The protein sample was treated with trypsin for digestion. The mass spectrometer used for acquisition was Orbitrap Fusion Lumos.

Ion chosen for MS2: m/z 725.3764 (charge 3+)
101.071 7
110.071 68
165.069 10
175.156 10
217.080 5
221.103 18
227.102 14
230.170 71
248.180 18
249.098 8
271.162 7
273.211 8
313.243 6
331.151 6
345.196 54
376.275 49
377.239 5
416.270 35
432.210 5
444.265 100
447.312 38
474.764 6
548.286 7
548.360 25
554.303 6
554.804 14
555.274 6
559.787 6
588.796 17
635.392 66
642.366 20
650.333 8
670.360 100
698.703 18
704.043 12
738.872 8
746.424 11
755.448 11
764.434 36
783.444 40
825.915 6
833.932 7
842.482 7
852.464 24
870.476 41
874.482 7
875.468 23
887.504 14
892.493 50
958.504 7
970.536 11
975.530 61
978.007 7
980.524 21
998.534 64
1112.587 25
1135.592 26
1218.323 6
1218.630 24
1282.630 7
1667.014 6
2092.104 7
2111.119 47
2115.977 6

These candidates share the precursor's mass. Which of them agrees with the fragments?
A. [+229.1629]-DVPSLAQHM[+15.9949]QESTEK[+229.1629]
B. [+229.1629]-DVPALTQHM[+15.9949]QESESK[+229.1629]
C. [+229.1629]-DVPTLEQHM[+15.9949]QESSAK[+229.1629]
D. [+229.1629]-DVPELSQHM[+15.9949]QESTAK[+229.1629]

Option D: [+229.1629]-DVPELSQHM[+15.9949]QESTAK[+229.1629]. Matched b and y ions per candidate: 3 for A, 3 for B, 6 for C and 15 for D.

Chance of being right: 99%
Annotation: immonium Q 101.071, immonium H 110.071, ES internal 217.080, PE internal 227.102, whole tag 230.170, b1 345.196, y1 376.275, a2 416.270, b2 444.265, y2 447.312, y3 548.360, PELSQ internal 555.274, b8-NH3++ 559.787, y8++ 588.796, y4 635.392, a4 642.366, b4 670.360, precursor-CH4SO+++ 704.043, y5-H2O 746.424, a5 755.448, y5 764.434, b5 783.444, a6 842.482, b6-H2O 852.464, b6 870.476, y6-H2O 874.482, y6-NH3 875.468, y6 892.493, a7 970.536, y7-CH4SO 975.530, b7-H2O 980.524, b7 998.534, y8-CH4SO 1112.587, b8 1135.592, b9-CH4SO 1218.630, b9 1282.630